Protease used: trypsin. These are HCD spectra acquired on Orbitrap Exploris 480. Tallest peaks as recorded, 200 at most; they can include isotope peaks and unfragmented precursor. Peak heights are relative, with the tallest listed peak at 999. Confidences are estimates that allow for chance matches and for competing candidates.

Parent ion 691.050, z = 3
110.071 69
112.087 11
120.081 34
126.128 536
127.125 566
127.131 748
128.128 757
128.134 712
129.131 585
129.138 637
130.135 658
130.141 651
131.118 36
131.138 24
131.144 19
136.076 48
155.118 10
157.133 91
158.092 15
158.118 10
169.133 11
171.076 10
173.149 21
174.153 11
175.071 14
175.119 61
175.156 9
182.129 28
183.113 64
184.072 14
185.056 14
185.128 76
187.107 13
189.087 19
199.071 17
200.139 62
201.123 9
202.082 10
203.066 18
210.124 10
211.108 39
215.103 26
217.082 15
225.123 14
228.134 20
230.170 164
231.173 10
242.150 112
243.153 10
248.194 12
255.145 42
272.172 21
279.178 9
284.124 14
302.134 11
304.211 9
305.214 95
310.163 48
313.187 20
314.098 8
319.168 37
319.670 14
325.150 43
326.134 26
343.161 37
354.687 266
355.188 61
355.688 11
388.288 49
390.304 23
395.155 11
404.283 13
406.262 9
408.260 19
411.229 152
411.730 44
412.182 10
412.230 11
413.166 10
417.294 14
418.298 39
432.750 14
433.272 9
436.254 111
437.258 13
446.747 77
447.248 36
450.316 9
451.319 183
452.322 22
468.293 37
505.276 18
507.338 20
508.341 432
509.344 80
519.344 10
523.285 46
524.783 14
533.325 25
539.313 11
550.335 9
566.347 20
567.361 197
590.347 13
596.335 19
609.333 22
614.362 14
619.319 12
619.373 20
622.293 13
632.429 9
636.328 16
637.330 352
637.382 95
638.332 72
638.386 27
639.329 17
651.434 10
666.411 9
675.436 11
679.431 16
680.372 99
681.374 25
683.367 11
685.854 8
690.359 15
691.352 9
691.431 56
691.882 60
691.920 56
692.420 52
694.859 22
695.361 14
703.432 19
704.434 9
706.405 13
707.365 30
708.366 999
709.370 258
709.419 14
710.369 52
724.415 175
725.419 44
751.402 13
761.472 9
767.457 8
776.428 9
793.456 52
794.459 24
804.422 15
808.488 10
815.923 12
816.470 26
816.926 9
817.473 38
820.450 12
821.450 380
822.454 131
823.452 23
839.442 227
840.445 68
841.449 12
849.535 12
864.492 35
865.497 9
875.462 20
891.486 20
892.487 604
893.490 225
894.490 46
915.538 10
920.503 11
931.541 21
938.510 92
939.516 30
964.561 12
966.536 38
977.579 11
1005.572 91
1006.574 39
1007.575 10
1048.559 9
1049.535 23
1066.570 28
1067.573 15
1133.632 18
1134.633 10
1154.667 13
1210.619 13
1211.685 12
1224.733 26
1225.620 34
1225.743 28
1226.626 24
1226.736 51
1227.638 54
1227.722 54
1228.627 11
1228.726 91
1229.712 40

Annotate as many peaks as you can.
y1 +K(+304.21)	451.319
y2 +G	508.341
y3 +E	637.382
y4 +S	724.415
y5 +D	839.442
y6 +V	938.510
y7 +Q	1066.570
b1 +(+304.21)-M	436.254
b2 +S	523.285
b3 +N	637.330
b4 +A	708.366
b5 +L	821.450
b6 +A	892.487
b7 +I	1005.572
b8 +Q	1133.632
y3-H2O	619.373
y4-H2O	706.405
y6-H2O	920.503
y7-H2O	1048.559
y7-NH3	1049.535
y7-H2O++	524.783
b2-H2O	505.276
b3-H2O	619.319
b5-NH3	804.422
b6-NH3	875.462
a1	408.260
a3	609.333
a4	680.372
a5	793.456
a6	864.492
a7	977.579
int AL-CO	157.133
int DS-CO	175.071
int SN-H2O	184.072
int DS-H2O	185.056
int AL	185.128
int VD-CO	187.107
int SE-CO	189.087
int SE-H2O	199.071
int QV-CO	200.139
int SN	202.082
int DS	203.066
int VD	215.103
int SE	217.082
int QV	228.134
int IQ	242.150
int VDS-H2O	284.124
int VDS	302.134
int AIQ	313.187
int QVD	343.161
tag ion	305.214
reporter ion	126.128
reporter ion	127.125
reporter ion	127.131
reporter ion	128.128
reporter ion	128.134
reporter ion	129.131
reporter ion	129.138
reporter ion	130.135
reporter ion	130.141
reporter ion	131.138
reporter ion	131.144
int IQ isotope	243.153
b1 isotope	437.258
y1 isotope	452.322
y2 isotope	509.344
b3 isotope	638.332
y3 isotope	638.386
b3 2nd isotope	639.329
a4 isotope	681.374
b4 isotope	709.370
b4 2nd isotope	710.369
y4 isotope	725.419
a5 isotope	794.459
b5 isotope	822.454
b5 2nd isotope	823.452
y5 isotope	840.445
y5 2nd isotope	841.449
a6 isotope	865.497
b6 isotope	893.490
b6 2nd isotope	894.490
y6 isotope	939.516
b7 isotope	1006.574
b7 2nd isotope	1007.575
y7 isotope	1067.573
b8 isotope	1134.633

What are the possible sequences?
* (+304.21)-MSNALAIQVDSEGK(+304.21) (prob. 0.99)

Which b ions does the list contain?
b1, b2, b3, b4, b5, b6, b7 and b8.

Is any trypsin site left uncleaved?
Missed cleavages: none.

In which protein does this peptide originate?
SNW domain-containing protein 1 (SNW1, Q13573), residues 82 to 95.

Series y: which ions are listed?
y1, y2, y3, y4, y5, y6 and y7.